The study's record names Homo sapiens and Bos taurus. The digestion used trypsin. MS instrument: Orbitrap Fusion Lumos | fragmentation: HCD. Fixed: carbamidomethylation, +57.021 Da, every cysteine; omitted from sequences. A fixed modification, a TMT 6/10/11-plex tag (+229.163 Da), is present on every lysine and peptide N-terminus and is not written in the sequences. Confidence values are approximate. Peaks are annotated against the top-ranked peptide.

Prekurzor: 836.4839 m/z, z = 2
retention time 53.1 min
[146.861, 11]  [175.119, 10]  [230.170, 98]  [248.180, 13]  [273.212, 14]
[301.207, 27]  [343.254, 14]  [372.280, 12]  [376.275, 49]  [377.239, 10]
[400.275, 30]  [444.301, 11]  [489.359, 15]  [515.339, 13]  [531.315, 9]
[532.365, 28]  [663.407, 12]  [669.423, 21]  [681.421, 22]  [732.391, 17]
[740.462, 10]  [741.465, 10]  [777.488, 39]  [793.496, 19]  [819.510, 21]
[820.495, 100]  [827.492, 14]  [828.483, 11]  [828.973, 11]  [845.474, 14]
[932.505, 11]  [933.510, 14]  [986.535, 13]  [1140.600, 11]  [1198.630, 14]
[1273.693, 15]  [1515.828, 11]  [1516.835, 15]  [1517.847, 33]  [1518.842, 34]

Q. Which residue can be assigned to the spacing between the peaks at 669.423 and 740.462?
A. Here the gap is 71.039, a match for alanine (A) with its residue mass of 71.037.

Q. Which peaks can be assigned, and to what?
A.
m/z 376.28: y1 +K
m/z 532.37: y3 +GV
m/z 669.42: y4 +H
m/z 740.46: y5 +A
m/z 827.49: y6 +S
m/z 301.21: b1 +A
m/z 400.28: b2 +V
m/z 531.32: b3 +M
m/z 732.39: b5 +SN
m/z 845.47: b6 +L
m/z 932.51: b7 +S
m/z 1140.60: b9 +AH
m/z 515.34: y3-NH3
m/z 273.21: a1
m/z 372.28: a2
m/z 230.17: tag ion
m/z 828.48: y6 isotope

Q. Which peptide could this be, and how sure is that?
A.
1) AVMSNLSAHGVK - firm

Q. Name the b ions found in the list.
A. b1, b2, b3, b5, b6, b7 and b9.